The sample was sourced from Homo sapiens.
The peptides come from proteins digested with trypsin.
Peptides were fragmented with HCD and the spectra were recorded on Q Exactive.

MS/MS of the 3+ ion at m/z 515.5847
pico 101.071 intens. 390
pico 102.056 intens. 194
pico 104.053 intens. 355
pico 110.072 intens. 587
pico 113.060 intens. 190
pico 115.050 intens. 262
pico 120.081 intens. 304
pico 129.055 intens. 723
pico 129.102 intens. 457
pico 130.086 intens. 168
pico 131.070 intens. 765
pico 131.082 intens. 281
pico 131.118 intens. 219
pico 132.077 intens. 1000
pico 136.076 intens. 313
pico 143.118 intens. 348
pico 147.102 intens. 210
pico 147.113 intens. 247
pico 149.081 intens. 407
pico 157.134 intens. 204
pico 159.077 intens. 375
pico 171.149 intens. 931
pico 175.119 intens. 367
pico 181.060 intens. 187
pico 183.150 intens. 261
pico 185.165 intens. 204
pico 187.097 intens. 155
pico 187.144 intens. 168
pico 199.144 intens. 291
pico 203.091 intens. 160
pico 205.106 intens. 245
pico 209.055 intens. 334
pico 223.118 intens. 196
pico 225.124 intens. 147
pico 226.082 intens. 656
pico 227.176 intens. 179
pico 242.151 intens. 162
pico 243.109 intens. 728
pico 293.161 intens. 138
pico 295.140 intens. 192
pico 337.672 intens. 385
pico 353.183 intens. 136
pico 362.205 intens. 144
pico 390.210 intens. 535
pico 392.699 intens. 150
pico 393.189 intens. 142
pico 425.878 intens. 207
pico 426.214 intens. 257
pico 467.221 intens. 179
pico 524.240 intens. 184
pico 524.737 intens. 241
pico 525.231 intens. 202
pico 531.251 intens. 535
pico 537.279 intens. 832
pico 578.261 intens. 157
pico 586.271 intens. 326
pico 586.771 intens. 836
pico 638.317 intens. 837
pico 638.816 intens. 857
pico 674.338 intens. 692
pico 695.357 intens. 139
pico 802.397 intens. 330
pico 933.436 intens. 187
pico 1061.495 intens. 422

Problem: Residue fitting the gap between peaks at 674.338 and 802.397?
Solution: Delta = 128.059; match: glutamine (Q) (residue mass 128.059).

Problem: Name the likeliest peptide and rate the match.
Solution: NQLQGAMQHFSQR [99%]

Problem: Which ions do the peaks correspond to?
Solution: imm(Q) at 101.07, imm(M) at 104.05, imm(H) at 110.07, imm(F) at 120.08, y1 at 175.12, y3-17(2+) at 187.10, b2-17 at 226.08, int QL at 242.15, b2 at 243.11, y5(2+) at 337.67, y3 at 390.21, y6-18(2+) at 392.70, y6-17(2+) at 393.19, y7(2+) at 467.22, y9(2+) at 531.25, y4 at 537.28, y10-18(2+) at 586.27, y10-17(2+) at 586.77, y5 at 674.34, y6 at 802.40, y7 at 933.44, y9 at 1061.50

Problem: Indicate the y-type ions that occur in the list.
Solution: y1, y3, y4, y5, y6, y7 and y9.

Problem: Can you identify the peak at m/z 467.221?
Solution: mz=467.221; ion=y7(2+); description=the last 7 residues (MQHFSQR), charge 2+

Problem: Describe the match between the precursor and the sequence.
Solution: The m/z calculates to 515.5844, so the error is +0.6 ppm.

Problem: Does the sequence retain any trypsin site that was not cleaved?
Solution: Zero.